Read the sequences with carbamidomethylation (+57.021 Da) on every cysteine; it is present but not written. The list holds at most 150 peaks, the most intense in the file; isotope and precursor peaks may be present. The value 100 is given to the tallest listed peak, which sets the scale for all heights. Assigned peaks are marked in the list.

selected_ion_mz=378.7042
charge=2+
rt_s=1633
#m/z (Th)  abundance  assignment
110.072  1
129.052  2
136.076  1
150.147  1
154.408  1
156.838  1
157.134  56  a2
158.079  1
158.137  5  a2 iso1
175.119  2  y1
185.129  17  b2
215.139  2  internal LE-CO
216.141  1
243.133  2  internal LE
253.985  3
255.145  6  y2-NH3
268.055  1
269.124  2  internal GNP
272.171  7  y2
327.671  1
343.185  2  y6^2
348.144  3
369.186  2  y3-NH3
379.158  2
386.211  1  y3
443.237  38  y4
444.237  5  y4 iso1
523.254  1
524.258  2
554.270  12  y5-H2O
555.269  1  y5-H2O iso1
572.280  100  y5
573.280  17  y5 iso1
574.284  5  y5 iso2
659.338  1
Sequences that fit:
#1 ALEGNPR, probability 0.99
Molecular formula: C31H53N11O11 | Theoretical neutral mass: 755.3926 Da | Explained intensity: 93% | Backbone bonds with an ion: 6 of 6 | Source protein: RELT-like protein 2 (RELL2, Q8NC24) | Taxon: Homo sapiens | Observed mass: 755.394 Da

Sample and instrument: Material from Homo sapiens was analysed. Digest: trypsin. These are HCD spectra.